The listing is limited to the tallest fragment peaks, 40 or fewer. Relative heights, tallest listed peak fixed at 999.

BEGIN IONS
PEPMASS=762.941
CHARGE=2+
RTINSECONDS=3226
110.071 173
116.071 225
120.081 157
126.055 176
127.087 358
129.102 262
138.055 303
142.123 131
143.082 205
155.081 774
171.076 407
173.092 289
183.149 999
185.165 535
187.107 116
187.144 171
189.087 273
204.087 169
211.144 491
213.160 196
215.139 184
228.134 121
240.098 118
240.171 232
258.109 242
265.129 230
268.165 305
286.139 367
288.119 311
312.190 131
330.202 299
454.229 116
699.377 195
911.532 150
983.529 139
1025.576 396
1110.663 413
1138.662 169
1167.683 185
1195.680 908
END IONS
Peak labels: b11+ (1195.680), a2+ (185.165), a10+ (1110.663), b9+ (1025.576), internal LGP (268.165), y3+ (330.202), b2+ (213.160), b6+ (699.377), a11+ (1167.683), y2-H2O+ (215.139), b10+ (1138.662), b8+ (911.532), y3-H2O+ (312.190)
Peptide candidates:
1) VIDQSRVLNLGPIT, probability 90%
Calculated monoisotopic mass: 1523.8671 Da
Intensity explained: 35%
Bond coverage: 6 of 13
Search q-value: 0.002
From protein: Uromodulin (UMOD, P07911)
Protein positions: 592-605

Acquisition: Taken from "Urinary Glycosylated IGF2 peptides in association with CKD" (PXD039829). The sample was taken from Homo sapiens. Prep note: protease digestion skipped.